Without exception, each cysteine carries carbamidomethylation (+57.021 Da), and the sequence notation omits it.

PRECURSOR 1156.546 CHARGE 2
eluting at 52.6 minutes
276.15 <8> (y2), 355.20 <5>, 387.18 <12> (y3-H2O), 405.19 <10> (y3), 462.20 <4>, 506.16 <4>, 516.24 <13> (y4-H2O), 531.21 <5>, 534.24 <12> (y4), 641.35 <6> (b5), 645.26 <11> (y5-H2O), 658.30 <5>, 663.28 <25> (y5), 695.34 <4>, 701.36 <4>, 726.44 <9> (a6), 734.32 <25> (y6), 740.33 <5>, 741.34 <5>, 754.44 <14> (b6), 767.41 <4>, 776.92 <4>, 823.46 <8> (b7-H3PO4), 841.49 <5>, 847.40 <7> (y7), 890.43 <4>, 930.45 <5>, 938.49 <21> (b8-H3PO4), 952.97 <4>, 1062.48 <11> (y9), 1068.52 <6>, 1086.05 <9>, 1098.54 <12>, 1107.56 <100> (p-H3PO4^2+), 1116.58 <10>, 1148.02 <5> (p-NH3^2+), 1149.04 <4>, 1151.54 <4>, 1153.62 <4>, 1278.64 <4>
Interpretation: LLEERIS[+79.9663]DLTTNLAEEEEK
How sure: near certain, 98%
Other candidates: -
Elemental formula: C94H159N24O41P
Calculated mass: 2311.0832 Da
Matched intensity: 70%
Bonds covered: 9 of 18
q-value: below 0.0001
Protein match: Myosin-11 (MYH11, P35749)
Residues whose order the peaks leave open: L1-R5, S7-T10, T11-N12, E18-K19

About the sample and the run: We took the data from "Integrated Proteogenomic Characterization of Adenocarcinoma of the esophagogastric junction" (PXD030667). Taxonomy: Homo sapiens. Digestion of the proteins employed trypsin. The spectra were recorded on autoflex.